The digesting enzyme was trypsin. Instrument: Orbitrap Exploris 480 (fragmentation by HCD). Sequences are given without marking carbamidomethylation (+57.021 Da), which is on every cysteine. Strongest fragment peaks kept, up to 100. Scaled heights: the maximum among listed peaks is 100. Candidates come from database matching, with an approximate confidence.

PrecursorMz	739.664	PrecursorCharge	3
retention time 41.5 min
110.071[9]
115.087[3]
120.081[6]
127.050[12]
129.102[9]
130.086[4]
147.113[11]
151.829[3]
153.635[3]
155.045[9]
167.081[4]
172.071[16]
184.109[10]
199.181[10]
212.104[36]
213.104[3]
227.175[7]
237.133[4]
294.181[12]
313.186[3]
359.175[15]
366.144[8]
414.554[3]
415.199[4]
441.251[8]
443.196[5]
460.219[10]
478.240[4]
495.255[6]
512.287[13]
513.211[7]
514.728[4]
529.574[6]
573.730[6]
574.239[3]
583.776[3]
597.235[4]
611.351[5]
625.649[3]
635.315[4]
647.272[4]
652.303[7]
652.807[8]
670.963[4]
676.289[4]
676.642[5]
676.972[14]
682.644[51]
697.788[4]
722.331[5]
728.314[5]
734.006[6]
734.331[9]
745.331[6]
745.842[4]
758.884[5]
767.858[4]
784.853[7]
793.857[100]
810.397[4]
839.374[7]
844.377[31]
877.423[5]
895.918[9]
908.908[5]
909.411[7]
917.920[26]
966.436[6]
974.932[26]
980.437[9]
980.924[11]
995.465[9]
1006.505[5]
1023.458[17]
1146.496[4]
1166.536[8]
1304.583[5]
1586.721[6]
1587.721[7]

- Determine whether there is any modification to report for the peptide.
  No modification to report.

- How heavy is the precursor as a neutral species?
  2215.970 Da, calculated as (m/z − 1.00728) × 3.

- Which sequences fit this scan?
  - GNPNFTPGEHCEEHVAFFK - very strong

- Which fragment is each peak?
  imm. H at 110.071 | imm. F at 120.081 | y1-18 at 129.102 | y1-17 at 130.086 | y1 at 147.113 | b2-17 at 155.045 | b2 at 172.071 | int. NP-28 at 184.109 | int. NP at 212.104 | int. NP iso1 at 213.104 | int. HV at 237.133 | y2 at 294.181 | int. PNF at 359.175 | b4-17 at 366.144 | y3 at 441.251 | int. PNFT at 460.219 | y4-17 at 495.255 | y4 at 512.287 | b5-17 at 513.211 | y9^2 at 583.776 | b11-18^2 at 597.235 | y5 at 611.351 | y10^2 at 652.303 | y10^2 iso1 at 652.807 | y17^3 at 682.644 | y12^2 at 745.331 | y13-18^2 at 784.853 | y13^2 at 793.857 | y14^2 at 844.377 | y15-18^2 at 908.908 | y15-17^2 at 909.411 | y15^2 at 917.920 | y16-17^2 at 966.436 | y16^2 at 974.932 | y8 at 1006.505 | y17^2 at 1023.458 | y9 at 1166.536 | y13 at 1586.721 | y13 iso1 at 1587.721